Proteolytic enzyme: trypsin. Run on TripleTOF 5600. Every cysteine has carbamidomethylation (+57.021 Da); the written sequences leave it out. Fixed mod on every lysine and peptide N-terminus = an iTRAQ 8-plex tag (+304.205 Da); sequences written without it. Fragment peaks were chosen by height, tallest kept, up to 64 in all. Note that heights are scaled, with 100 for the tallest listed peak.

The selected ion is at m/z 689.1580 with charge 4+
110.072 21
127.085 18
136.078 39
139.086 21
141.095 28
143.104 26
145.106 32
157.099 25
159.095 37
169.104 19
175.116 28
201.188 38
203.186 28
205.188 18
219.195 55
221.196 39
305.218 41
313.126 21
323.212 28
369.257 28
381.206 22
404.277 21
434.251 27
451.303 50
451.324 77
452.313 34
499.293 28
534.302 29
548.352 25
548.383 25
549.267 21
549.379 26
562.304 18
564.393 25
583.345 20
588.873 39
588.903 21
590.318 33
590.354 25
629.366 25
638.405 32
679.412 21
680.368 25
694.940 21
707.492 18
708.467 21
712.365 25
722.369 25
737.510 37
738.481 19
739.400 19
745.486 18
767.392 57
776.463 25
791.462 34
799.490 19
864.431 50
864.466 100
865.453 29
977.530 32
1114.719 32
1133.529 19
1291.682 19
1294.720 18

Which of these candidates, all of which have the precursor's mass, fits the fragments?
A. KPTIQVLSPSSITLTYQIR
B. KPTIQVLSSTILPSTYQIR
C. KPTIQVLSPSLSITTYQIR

(B)
How many b and y ions match? 7 for A, 10 for B and 7 for C.

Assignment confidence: 0.99
Explained peaks:
* 864.47 = y7
* 767.39 = y6
* 588.87 = b5 2+
* 136.08 = imm. Y
* 737.51 = b1
* 977.53 = y8
* 638.41 = b6 2+
* 175.12 = y1
* 369.26 = b1 2+
* 680.37 = y5
* 694.94 = b7 2+
* 738.48 = b8 2+
* 562.30 = y4-NH3